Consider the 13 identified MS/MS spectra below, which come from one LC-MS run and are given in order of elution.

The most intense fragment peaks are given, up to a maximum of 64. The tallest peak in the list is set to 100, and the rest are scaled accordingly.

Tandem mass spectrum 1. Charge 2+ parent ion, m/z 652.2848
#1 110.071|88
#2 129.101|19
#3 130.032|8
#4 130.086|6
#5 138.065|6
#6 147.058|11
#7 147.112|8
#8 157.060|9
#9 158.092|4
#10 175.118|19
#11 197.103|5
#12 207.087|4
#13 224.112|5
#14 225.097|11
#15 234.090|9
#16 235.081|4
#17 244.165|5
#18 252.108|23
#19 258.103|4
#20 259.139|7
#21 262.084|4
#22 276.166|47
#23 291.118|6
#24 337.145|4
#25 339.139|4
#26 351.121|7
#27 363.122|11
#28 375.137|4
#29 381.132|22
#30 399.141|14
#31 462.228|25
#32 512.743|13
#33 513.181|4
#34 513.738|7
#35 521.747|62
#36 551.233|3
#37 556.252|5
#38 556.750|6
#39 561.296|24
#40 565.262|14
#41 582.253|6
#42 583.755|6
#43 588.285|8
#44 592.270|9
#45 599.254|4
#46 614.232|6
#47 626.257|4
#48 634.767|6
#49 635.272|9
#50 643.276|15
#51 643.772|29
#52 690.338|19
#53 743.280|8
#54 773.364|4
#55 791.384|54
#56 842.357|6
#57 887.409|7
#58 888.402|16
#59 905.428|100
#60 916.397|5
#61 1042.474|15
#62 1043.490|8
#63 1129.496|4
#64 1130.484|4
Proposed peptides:
- C[+71.0371]SHNTEVGETR (90%)
Fragment matches: 110.071 -> immonium H, 147.058 -> a1, 158.092 -> y1-NH3, 175.118 -> y1, 197.103 -> internal SH-CO, 207.087 -> internal SH-H2O, 224.112 -> internal HN-CO, 225.097 -> internal SH, 234.090 -> a2, 252.108 -> internal HN, 259.139 -> y2-NH3, 262.084 -> b2, 276.166 -> y2, 339.139 -> internal SHN, 381.132 -> b3-H2O, 399.141 -> b3, 462.228 -> y4, 512.743 -> y9-H2O++, 513.181 -> b4, 521.747 -> y9++, 556.252 -> y10-H2O++, 556.750 -> y10-NH3++, 561.296 -> y5, 565.262 -> y10++, 614.232 -> b5, 643.276 -> prec-H2O++, 643.772 -> prec-NH3++, 690.338 -> y6, 743.280 -> b6, 791.384 -> y7, 888.402 -> y8-NH3, 905.428 -> y8

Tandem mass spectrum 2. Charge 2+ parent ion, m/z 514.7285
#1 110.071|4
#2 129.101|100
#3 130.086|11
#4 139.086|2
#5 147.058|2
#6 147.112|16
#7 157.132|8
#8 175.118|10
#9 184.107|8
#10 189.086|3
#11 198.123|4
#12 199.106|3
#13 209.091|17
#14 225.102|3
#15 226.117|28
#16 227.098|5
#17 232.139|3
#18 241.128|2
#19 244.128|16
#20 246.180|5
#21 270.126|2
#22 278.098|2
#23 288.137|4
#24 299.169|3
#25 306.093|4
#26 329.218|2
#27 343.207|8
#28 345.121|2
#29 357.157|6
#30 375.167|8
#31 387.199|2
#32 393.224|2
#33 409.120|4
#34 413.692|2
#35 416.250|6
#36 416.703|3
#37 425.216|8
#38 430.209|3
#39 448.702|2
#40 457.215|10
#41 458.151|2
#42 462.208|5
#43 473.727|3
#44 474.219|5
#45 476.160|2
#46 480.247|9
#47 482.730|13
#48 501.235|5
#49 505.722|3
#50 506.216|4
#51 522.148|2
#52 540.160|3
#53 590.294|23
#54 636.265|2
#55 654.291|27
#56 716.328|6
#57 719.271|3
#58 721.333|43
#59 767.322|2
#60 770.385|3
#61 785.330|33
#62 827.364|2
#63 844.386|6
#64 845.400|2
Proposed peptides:
- DKMC[+71.0371]SM[+15.9949]VK (90%)
Fragment matches: 129.101 -> y1-H2O, 130.086 -> y1-NH3, 147.112 -> y1, 226.117 -> b2-H2O, 227.098 -> b2-NH3, 244.128 -> b2, 246.180 -> y2, 329.218 -> y3-CH4SO, 357.157 -> b3-H2O, 375.167 -> b3, 409.120 -> internal C[+71.0371]SM[+15.9949], 416.250 -> y4-CH4SO, 425.216 -> y7-CH4SO++, 448.702 -> y7-NH3++, 457.215 -> y7++, 480.247 -> y4, 482.730 -> prec-CH4SO++, 505.722 -> prec-H2O++, 506.216 -> prec-NH3++, 540.160 -> internal MC[+71.0371]SM[+15.9949], 590.294 -> y5-CH4SO, 654.291 -> y5, 721.333 -> y6-CH4SO, 767.322 -> y6-H2O, 785.330 -> y6

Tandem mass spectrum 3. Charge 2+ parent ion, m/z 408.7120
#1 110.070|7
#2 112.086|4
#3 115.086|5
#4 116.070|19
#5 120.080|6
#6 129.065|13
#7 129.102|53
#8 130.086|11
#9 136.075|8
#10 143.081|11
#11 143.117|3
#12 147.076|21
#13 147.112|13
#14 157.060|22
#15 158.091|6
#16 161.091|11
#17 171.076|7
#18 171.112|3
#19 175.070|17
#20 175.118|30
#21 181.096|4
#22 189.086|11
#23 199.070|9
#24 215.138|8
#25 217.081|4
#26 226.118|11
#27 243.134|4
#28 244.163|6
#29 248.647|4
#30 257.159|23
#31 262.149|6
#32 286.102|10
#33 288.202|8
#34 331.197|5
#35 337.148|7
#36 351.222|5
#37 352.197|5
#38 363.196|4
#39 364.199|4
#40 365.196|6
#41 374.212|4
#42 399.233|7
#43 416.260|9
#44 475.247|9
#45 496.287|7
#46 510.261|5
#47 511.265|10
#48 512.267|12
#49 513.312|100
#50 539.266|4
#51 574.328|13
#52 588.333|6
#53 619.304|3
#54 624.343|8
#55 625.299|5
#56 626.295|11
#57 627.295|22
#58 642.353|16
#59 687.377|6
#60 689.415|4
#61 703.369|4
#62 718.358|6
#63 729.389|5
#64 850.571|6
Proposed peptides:
- SSEPQIR (99%)
Fragment matches: 112.086 -> immonium R-NH3, 147.076 -> a2, 157.060 -> b2-H2O, 158.091 -> y1-NH3, 175.070 -> b2, 175.118 -> y1, 189.086 -> internal SE-CO, 199.070 -> internal SE-H2O, 217.081 -> internal SE, 226.118 -> internal PQ, 248.647 -> y4-NH3++, 257.159 -> y4++, 286.102 -> b3-H2O, 288.202 -> y2, 365.196 -> y6++, 399.233 -> y3-NH3, 416.260 -> y3, 496.287 -> y4-NH3, 513.312 -> y4, 624.343 -> y5-H2O, 642.353 -> y5, 729.389 -> y6

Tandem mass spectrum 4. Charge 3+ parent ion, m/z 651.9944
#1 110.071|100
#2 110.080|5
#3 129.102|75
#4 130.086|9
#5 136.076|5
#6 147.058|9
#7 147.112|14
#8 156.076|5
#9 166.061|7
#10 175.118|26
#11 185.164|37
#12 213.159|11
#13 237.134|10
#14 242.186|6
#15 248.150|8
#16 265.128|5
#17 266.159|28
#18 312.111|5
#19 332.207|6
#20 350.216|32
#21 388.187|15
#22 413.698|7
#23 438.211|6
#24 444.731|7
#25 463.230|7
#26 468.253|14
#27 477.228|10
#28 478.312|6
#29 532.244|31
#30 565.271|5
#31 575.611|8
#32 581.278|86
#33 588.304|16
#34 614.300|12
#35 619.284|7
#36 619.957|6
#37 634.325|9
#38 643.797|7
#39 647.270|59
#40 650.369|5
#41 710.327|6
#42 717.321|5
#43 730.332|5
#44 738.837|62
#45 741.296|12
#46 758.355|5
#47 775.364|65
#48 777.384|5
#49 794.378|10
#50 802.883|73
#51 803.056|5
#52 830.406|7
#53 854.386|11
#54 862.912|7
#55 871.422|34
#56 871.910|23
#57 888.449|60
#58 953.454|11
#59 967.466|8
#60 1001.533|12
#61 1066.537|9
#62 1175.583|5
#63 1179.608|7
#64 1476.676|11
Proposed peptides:
- IVHKGDEC[+71.0371]ILKDNNER (90%)
Fragment matches: 110.071 -> immonium H, 175.118 -> y1, 185.164 -> a2, 213.159 -> b2, 237.134 -> internal VH, 242.186 -> internal LK, 266.159 -> internal HK, 332.207 -> b3-H2O, 350.216 -> b3, 388.187 -> y6++, 438.211 -> internal HKGD, 444.731 -> y7++, 477.228 -> b8++, 478.312 -> b4, 532.244 -> y4, 581.278 -> y14+++, 614.300 -> y15+++, 647.270 -> y5, 650.369 -> b6, 710.327 -> y11++, 730.332 -> y12-NH3++, 738.837 -> y12++, 775.364 -> y6, 794.378 -> y13-NH3++, 802.883 -> y13++, 862.912 -> y14-NH3++, 871.422 -> y14++, 888.449 -> y7, 953.454 -> b8, 1001.533 -> y8, 1066.537 -> b9, 1175.583 -> y9, 1179.608 -> b10, 1476.676 -> y12

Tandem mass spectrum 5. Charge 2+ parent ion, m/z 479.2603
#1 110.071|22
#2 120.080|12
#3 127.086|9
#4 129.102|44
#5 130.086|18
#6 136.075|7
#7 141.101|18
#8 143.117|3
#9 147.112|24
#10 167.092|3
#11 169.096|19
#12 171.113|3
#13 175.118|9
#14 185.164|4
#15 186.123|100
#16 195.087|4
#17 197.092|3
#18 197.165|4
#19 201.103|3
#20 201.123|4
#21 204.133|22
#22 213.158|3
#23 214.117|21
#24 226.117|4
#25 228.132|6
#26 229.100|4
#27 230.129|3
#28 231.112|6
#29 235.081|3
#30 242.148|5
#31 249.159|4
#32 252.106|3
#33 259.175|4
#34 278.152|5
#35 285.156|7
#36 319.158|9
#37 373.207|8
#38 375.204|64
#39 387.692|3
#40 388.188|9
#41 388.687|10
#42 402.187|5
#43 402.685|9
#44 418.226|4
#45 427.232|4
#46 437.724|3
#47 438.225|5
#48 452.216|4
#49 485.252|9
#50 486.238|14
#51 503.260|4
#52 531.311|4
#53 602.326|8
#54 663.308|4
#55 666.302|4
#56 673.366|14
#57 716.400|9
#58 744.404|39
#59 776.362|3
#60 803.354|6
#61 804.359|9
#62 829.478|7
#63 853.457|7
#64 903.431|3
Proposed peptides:
- NVAAVQPMK (99%)
Fragment matches: 129.102 -> y1-H2O, 130.086 -> y1-NH3, 143.117 -> internal VA-CO, 147.112 -> y1, 171.113 -> internal VA, 186.123 -> a2, 197.092 -> b2-NH3, 201.103 -> internal PM-CO, 214.117 -> b2, 226.117 -> internal QP, 228.132 -> internal VQ, 229.100 -> internal PM, 242.148 -> internal VAA, 278.152 -> y2, 285.156 -> b3, 375.204 -> y3, 485.252 -> y4-H2O, 486.238 -> y4-NH3, 503.260 -> y4, 602.326 -> y5, 673.366 -> y6, 744.404 -> y7

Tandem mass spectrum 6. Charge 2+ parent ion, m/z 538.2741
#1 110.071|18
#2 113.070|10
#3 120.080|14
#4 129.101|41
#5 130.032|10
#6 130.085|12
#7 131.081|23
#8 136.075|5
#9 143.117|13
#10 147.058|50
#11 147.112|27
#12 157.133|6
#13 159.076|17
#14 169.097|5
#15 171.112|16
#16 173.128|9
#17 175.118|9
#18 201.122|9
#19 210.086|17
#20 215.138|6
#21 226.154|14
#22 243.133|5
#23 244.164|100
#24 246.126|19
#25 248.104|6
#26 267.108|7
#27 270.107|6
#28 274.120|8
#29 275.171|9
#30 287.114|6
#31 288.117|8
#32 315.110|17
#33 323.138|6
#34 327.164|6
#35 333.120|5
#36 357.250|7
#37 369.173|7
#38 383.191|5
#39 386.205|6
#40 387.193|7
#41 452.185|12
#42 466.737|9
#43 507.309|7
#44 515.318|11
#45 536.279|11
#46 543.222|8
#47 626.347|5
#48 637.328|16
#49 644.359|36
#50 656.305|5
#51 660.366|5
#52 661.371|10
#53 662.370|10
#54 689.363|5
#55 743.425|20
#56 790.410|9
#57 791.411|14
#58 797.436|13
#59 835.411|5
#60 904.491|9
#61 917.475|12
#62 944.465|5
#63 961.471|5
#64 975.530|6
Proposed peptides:
- GTC[+71.0371]VEGTIPK (90%)
Fragment matches: 129.101 -> y1-H2O, 130.085 -> y1-NH3, 131.081 -> a2, 147.112 -> y1, 159.076 -> b2, 226.154 -> y2-H2O, 244.164 -> y2, 270.107 -> internal EGT-H2O, 288.117 -> internal EGT, 315.110 -> b3-H2O, 333.120 -> b3, 357.250 -> y3, 515.318 -> y5, 543.222 -> b5-H2O, 626.347 -> y6-H2O, 644.359 -> y6, 743.425 -> y7, 917.475 -> y8

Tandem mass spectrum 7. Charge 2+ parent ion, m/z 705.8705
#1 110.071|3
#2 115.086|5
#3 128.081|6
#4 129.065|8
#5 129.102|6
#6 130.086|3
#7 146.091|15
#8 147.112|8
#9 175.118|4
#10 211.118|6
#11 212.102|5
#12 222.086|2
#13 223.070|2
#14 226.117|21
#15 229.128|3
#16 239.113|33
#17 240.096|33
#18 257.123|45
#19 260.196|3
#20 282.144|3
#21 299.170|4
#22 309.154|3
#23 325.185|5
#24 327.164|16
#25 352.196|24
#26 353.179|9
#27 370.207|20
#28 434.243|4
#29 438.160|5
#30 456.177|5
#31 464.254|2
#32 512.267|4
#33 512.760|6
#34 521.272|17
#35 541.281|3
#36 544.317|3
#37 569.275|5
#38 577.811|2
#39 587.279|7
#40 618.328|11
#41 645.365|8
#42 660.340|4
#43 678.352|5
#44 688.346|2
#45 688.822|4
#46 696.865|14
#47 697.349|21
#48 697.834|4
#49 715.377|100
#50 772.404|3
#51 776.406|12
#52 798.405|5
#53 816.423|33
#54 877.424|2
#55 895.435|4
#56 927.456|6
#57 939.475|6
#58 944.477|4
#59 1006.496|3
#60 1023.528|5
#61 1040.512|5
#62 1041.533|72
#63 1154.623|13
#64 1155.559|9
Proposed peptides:
- QQLPQTPPSC[+71.0371]LK (90%)
Fragment matches: 129.102 -> y1-H2O, 130.086 -> y1-NH3, 147.112 -> y1, 226.117 -> internal PQ, 229.128 -> a2, 239.113 -> b2-H2O, 240.096 -> b2-NH3, 257.123 -> b2, 260.196 -> y2, 282.144 -> internal PPS, 309.154 -> internal PQT-H2O, 327.164 -> internal PQT, 352.196 -> b3-H2O, 353.179 -> b3-NH3, 370.207 -> b3, 434.243 -> y3, 512.267 -> y9-H2O++, 512.760 -> y9-NH3++, 521.272 -> y4, 569.275 -> internal PPSC[+71.0371]L, 577.811 -> y10++, 618.328 -> y5, 678.352 -> b6-H2O, 696.865 -> prec-H2O++, 715.377 -> y6, 816.423 -> y7, 927.456 -> y8-NH3, 944.477 -> y8, 1023.528 -> y9-H2O, 1041.533 -> y9, 1154.623 -> y10
Apparently also in the isolation window: QQDTYMTQLQR (2+), giving 175.118 -> y1, 544.317 -> y4, 645.365 -> y5, 776.406 -> y6, 1040.512 -> y8

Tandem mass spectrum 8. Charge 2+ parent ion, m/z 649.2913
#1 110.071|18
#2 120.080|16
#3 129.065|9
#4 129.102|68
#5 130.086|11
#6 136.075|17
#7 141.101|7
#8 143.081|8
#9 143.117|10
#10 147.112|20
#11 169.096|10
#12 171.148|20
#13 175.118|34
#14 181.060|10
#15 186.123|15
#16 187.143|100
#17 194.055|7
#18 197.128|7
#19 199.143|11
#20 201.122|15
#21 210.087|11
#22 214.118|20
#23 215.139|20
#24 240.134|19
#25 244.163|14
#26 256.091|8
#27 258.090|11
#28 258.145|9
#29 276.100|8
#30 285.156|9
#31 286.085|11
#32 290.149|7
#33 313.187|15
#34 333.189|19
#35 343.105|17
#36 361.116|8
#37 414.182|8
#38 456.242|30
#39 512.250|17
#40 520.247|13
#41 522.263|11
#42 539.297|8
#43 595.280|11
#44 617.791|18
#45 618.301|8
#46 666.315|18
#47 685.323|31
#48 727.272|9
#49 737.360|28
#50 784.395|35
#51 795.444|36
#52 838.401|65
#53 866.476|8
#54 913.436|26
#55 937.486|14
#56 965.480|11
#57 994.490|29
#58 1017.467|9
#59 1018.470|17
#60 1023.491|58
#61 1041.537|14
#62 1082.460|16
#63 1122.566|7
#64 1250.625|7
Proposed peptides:
- EC[+71.0371]GVTAAFDASR (90%)
Fragment matches: 120.080 -> immonium F, 175.118 -> y1, 240.134 -> internal GVT-H2O, 258.145 -> internal GVT, 276.100 -> a2, 286.085 -> b2-H2O, 290.149 -> internal AAF, 333.189 -> y3, 343.105 -> b3-H2O, 361.116 -> b3, 595.280 -> y5, 666.315 -> y6, 737.360 -> y7, 838.401 -> y8, 994.490 -> y10

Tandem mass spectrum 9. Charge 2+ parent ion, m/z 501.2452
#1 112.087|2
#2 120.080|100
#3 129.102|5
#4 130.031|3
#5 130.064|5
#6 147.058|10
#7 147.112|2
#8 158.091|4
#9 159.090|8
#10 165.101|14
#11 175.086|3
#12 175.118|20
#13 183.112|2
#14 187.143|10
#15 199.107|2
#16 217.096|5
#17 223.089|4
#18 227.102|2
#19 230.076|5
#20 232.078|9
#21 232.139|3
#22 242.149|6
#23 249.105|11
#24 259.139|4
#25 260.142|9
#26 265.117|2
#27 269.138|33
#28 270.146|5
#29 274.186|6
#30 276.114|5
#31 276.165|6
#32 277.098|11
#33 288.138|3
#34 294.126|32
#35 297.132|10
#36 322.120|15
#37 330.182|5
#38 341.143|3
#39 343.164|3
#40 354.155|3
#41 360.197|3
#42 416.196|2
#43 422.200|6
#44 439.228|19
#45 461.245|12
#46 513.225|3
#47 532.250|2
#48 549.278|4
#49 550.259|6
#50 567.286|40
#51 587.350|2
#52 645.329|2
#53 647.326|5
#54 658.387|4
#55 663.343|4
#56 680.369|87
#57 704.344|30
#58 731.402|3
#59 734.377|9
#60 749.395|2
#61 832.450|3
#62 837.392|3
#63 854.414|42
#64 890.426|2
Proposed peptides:
- FC[+71.0371]LQYTR (90%)
Fragment matches: 112.087 -> immonium R-NH3, 120.080 -> immonium F, 158.091 -> y1-NH3, 175.118 -> y1, 242.149 -> internal LQ, 259.139 -> y2-NH3, 260.142 -> internal C[+71.0371]L-CO, 265.117 -> internal YT, 276.165 -> y2, 288.138 -> internal C[+71.0371]L, 294.126 -> a2, 322.120 -> b2, 416.196 -> internal C[+71.0371]LQ, 422.200 -> y3-NH3, 439.228 -> y3, 549.278 -> y4-H2O, 550.259 -> y4-NH3, 567.286 -> y4, 663.343 -> y5-NH3, 680.369 -> y5, 837.392 -> y6-NH3, 854.414 -> y6

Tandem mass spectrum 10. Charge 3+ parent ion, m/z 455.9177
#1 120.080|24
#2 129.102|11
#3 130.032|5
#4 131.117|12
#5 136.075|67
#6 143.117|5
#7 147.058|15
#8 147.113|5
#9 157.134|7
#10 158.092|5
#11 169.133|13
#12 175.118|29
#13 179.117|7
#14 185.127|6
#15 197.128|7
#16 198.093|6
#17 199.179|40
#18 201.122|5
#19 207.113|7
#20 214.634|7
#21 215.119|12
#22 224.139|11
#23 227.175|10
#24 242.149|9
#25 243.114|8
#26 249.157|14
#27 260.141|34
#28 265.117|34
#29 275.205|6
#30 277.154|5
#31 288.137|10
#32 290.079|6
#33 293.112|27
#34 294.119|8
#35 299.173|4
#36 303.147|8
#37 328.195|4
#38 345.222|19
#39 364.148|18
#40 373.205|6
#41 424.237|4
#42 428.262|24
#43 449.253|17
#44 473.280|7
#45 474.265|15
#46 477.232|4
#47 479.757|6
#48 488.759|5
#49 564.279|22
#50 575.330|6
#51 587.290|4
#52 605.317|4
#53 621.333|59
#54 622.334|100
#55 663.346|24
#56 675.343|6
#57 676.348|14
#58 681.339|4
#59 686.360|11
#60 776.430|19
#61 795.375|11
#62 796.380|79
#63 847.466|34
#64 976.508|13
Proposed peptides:
- LLYEALVDC[+71.0371]KK (90%)
Fragment matches: 129.102 -> y1-H2O, 136.075 -> immonium Y, 147.113 -> y1, 199.179 -> a2, 227.175 -> b2, 275.205 -> y2, 364.148 -> internal YEA, 424.237 -> y7++, 449.253 -> y3, 477.232 -> internal LYEA, 479.757 -> y8-H2O++, 488.759 -> y8++, 564.279 -> y4, 663.346 -> y5, 776.430 -> y6, 847.466 -> y7, 976.508 -> y8

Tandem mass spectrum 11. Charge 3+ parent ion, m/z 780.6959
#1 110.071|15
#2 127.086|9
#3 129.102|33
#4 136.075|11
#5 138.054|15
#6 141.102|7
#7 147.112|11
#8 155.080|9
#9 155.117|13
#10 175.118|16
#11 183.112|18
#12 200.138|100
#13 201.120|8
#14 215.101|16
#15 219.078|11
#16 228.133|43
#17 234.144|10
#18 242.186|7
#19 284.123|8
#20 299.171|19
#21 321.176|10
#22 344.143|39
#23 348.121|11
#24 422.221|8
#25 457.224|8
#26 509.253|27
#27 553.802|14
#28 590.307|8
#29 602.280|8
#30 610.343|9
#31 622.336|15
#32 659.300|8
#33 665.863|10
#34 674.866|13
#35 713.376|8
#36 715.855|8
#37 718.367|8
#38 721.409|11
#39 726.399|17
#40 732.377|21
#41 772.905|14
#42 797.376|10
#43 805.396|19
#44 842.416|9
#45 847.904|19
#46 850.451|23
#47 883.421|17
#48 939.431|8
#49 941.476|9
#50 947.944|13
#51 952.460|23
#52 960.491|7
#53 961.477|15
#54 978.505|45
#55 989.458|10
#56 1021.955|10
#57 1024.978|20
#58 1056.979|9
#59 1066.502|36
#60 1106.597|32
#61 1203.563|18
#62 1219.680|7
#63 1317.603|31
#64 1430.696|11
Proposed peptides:
- NLAM[+15.9949]EATYINHNFSQQC[+71.0371]LR (90%)
Fragment matches: 110.071 -> immonium H, 136.075 -> immonium Y, 175.118 -> y1, 200.138 -> a2, 219.078 -> internal AM[+15.9949], 228.133 -> b2, 299.171 -> b3, 348.121 -> internal AM[+15.9949]E, 590.307 -> y4, 602.280 -> y9++, 659.300 -> y10++, 715.855 -> y11++, 718.367 -> y5, 797.376 -> y12++, 805.396 -> y6, 847.904 -> y13++, 883.421 -> y14++, 939.431 -> y15-NH3++, 947.944 -> y15++, 952.460 -> y7, 1024.978 -> y17-CH4SO++, 1056.979 -> y17++, 1066.502 -> y8, 1203.563 -> y9, 1317.603 -> y10, 1430.696 -> y11

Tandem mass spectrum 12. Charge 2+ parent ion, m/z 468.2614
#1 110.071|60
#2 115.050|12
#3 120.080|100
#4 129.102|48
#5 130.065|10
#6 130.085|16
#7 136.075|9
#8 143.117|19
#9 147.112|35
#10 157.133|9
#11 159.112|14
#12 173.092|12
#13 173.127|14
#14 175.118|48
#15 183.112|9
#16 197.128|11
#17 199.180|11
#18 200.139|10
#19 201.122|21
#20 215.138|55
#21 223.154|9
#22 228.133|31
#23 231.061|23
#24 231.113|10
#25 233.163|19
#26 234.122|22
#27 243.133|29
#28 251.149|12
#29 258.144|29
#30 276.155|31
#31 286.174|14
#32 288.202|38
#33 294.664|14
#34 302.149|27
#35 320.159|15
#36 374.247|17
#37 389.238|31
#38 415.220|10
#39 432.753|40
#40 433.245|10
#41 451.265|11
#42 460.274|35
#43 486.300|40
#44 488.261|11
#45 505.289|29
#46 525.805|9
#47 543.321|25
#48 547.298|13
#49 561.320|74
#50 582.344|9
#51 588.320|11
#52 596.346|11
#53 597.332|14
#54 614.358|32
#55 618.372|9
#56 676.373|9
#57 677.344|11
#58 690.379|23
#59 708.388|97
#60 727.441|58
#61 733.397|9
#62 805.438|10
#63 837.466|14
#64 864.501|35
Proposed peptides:
- GGLFTALEK (99%)
Fragment matches: 115.050 -> b2, 120.080 -> immonium F, 129.102 -> y1-H2O, 130.085 -> y1-NH3, 147.112 -> y1, 200.139 -> a3, 228.133 -> b3, 258.144 -> y2-H2O, 276.155 -> y2, 286.174 -> internal TAL, 302.149 -> internal FTA-H2O, 320.159 -> internal FTA, 389.238 -> y3, 415.220 -> internal TALE, 433.245 -> internal LFTA, 460.274 -> y4, 561.320 -> y5, 690.379 -> y6-H2O, 708.388 -> y6

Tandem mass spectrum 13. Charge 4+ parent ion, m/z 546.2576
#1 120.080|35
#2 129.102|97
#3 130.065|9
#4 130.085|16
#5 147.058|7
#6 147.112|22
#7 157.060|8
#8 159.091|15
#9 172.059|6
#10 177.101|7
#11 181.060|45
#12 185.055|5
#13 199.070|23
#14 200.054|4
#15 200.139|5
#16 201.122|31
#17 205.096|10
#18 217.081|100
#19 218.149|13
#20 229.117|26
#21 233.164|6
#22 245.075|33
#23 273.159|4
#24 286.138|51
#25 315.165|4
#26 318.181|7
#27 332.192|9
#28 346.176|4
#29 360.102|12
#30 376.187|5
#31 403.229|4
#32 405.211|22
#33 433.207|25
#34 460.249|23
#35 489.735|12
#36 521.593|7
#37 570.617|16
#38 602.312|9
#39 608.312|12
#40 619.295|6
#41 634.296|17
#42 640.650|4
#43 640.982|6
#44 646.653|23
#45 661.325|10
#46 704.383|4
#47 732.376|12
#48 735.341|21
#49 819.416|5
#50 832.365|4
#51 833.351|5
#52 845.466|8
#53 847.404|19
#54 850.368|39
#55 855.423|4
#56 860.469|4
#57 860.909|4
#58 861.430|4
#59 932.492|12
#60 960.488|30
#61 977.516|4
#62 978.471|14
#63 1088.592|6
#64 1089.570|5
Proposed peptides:
- DEDLFREWLKDTC[+71.0371]GANAK (90%)
Fragment matches: 120.080 -> immonium F, 129.102 -> y1-H2O, 130.085 -> y1-NH3, 147.112 -> y1, 159.091 -> immonium W, 200.139 -> y2-H2O, 201.122 -> y2-NH3, 217.081 -> a2, 218.149 -> y2, 229.117 -> internal DL, 245.075 -> b2, 315.165 -> y3-NH3, 332.192 -> y3, 360.102 -> b3, 376.187 -> internal DLF, 403.229 -> y4, 460.249 -> y5, 489.735 -> y9++, 521.593 -> y13+++, 570.617 -> y14+++, 608.312 -> y15+++, 619.295 -> internal FREW, 634.296 -> y6, 646.653 -> y16+++, 735.341 -> y7, 832.365 -> y8-H2O, 850.368 -> y8, 855.423 -> y14++, 978.471 -> y9

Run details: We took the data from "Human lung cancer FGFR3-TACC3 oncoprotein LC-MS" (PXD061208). The sample under study is from Homo sapiens. Experimental condition: strain: A549; material: cell lysate immunoprecipitate; extract: anti-FLAG immunoprecipitation. Proteolysis: trypsin. Precursors were fragmented using HCD; instrument: Orbitrap Exploris 480.